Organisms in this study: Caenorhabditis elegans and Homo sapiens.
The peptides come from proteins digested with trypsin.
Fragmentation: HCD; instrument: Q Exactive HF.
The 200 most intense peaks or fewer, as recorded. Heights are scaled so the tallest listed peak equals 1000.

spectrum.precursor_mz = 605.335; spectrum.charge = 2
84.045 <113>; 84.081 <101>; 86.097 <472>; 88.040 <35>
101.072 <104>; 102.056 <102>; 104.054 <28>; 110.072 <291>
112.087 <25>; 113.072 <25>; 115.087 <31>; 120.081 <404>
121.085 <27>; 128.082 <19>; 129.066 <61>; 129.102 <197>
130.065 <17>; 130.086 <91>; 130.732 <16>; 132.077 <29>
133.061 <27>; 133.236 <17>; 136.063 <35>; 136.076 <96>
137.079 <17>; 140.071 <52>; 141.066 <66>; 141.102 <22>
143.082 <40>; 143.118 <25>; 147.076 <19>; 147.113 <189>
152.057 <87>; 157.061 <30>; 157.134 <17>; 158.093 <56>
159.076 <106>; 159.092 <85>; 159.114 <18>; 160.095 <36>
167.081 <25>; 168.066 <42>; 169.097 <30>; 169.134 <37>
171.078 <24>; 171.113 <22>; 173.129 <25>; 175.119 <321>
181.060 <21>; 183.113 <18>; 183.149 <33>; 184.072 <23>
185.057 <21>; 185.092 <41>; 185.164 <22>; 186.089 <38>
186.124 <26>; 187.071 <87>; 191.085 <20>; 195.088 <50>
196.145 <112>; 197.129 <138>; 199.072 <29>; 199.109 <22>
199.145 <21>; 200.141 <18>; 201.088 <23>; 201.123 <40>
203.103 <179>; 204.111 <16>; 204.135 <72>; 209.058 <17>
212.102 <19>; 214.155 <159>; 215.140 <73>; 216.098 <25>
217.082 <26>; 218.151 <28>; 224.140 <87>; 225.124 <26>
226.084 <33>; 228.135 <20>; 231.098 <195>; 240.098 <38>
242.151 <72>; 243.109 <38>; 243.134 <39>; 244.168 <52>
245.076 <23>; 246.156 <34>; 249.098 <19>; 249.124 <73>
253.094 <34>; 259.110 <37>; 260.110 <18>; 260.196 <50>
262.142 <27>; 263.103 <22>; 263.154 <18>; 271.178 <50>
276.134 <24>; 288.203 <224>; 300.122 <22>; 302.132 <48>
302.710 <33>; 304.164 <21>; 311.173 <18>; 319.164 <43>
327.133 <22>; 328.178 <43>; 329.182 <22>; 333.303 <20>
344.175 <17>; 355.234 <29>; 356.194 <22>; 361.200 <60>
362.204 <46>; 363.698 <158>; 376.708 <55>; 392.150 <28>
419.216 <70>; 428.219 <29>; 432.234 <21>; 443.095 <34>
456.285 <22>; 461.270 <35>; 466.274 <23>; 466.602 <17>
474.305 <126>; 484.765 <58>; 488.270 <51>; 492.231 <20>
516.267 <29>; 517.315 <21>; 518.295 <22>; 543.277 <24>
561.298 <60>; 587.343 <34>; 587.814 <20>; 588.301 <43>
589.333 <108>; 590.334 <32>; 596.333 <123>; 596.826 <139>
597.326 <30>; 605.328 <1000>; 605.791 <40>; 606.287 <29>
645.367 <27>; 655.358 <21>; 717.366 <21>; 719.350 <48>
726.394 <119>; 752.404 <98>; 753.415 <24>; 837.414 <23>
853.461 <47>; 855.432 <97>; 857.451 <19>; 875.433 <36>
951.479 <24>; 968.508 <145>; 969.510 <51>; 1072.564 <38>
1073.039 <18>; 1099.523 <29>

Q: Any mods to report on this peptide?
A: No, nothing to report.

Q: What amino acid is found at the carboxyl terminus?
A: R, arginine.

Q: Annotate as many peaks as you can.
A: y1 +R (175.119) | y2 +L (288.203) | y4 +SV (474.305) | y5 +D (589.333) | y6 +H (726.394) | y6++ (363.698) | y7 +E (855.432) | y7++ (428.219) | y8 +L (968.508) | y8++ (484.765) | b2 +QL (242.151) | b3 +L (355.234) | b5++ +EH (311.173) | y1-NH3 (158.093) | y2-NH3 (271.178) | y7-H2O (837.414) | y7-H2O++ (419.216) | b2-H2O (224.140) | b2-NH3 (225.124) | a1 (101.072) | a2 (214.155) | parent-H2O++ (596.333) | parent-NH3++ (596.826) | int DSV (302.132) | E-H2O immonium (84.045) | L/I immonium (86.097) | D immonium (88.040) | E immonium (102.056) | H immonium (110.072) | R-NH3 immonium (112.087) | y5 M+1 (590.334) | parent-NH3++ M+1 (597.326) | y8 M+1 (969.510)

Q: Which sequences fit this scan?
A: QLLEHDSVLR
Assignment confidence: 99%